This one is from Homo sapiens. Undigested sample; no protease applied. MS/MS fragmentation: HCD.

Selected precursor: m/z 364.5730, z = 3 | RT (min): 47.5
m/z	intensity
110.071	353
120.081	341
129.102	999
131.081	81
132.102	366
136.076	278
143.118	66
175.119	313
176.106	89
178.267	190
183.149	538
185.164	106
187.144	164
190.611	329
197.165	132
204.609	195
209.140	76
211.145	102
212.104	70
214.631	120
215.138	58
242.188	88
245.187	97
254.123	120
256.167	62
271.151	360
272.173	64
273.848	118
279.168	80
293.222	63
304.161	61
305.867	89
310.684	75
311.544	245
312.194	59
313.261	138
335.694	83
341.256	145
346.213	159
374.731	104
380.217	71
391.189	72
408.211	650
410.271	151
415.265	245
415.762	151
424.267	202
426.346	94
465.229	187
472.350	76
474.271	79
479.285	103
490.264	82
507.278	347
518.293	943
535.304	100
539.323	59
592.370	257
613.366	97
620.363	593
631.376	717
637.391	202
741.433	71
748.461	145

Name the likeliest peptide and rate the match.
- NRHVIKVLL (firm)

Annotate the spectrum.
132.102 y1, 245.187 y2, 472.350 y4, 293.222 y5++, 271.151 b2, 408.211 b3, 204.609 b3++, 507.278 b4, 620.363 b5, 310.684 b5++, 748.461 b6, 374.731 b6++, 424.267 b7++, 254.123 b2-NH3, 415.265 b7-H2O++, 380.217 a3, 479.285 a4, 592.370 a5, 341.256 internal-VIK, 110.071 immonium H